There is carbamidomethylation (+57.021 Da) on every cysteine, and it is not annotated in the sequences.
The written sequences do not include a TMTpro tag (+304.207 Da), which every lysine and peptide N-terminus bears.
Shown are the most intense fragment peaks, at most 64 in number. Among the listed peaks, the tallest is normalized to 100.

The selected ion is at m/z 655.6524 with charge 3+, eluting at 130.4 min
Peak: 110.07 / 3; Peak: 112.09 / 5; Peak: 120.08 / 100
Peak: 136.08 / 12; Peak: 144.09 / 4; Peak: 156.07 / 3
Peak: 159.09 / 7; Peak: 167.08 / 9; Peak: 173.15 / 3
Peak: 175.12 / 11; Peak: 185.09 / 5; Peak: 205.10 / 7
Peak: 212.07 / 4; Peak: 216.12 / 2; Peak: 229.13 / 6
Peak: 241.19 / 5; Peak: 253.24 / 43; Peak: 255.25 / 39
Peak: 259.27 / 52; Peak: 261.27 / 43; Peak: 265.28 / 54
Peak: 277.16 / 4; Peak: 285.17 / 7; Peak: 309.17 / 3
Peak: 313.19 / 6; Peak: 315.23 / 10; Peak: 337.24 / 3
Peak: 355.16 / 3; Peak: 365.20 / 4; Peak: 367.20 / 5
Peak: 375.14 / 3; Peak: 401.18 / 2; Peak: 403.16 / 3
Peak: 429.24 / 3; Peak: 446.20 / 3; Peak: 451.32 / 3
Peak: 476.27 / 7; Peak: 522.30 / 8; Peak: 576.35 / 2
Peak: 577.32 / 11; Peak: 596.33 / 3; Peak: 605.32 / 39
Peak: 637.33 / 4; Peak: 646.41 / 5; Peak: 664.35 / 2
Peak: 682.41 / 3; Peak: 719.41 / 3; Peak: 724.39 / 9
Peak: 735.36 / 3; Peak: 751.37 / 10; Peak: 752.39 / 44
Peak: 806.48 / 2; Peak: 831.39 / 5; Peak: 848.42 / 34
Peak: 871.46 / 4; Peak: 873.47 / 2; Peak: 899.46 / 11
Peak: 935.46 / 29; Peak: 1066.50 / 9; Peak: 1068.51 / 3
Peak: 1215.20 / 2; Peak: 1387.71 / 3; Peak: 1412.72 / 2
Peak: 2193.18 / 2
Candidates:
1. NGEFFMSPNDFVTR (99%)
Mods: only the fixed ones
Error: -3.5 ppm
Matched intensity: 46%
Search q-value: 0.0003
Protein: Electrogenic aspartate/glutamate antiporter SLC25A13, mitochondrial (Slc25a13, A0A9J7F2J3)
Protein positions: 30-43
Taxon: Cricetulus griseus
Residues whose order the peaks leave open: N1-G2, F11-T13
Peak annotations:
175.12,y1
522.30,y4
637.33,y5
751.37,y6
848.42,y7
935.46,y8
1066.50,y9
476.27,b2
605.32,b3
752.39,b4
899.46,b5
831.39,y7-NH3
735.36,b4-NH3
577.32,a3
724.39,a4
871.46,a5
112.09,imm(R-NH3)
120.08,imm(F)

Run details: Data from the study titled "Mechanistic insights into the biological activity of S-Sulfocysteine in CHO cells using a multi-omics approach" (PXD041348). Organism: Cricetulus griseus. Conditions of this sample: run type: fraction series; strain: CHO-K1 GS; material: cells; extract: tryptic peptides, high pH reversed-phase fraction; fraction: fraction 3. enzyme=trypsin. The data come from timsTOF Pro.